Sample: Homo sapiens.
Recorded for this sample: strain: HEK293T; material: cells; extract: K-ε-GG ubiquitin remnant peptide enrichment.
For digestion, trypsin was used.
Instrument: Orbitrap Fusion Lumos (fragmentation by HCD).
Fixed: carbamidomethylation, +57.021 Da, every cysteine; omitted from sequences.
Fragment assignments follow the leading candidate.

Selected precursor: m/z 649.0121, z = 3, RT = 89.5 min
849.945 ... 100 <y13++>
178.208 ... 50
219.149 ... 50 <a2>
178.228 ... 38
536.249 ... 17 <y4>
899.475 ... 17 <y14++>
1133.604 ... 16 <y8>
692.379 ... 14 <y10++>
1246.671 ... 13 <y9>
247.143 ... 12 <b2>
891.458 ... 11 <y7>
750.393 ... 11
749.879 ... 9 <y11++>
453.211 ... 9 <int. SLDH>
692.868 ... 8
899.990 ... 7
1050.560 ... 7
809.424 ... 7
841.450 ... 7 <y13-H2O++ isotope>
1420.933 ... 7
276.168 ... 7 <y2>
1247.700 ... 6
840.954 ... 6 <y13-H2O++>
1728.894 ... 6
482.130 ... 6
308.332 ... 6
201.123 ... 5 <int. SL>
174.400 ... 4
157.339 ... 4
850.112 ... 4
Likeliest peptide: FVSLDHIK[+114.0429]ELLMETR, 0.99
Modified residues: a diglycine remnant of ubiquitin on K8
Monoisotopic mass: 1944.0139 Da
Backbone bonds with an ion: 9 of 14
Source protein: DNA excision repair protein ERCC-6-like (ERCC6L, Q2NKX8)
Neutral mass: 1944.014 Da
Order taken from the database: S3-L4, E9-L11, M12-E13, T14-R15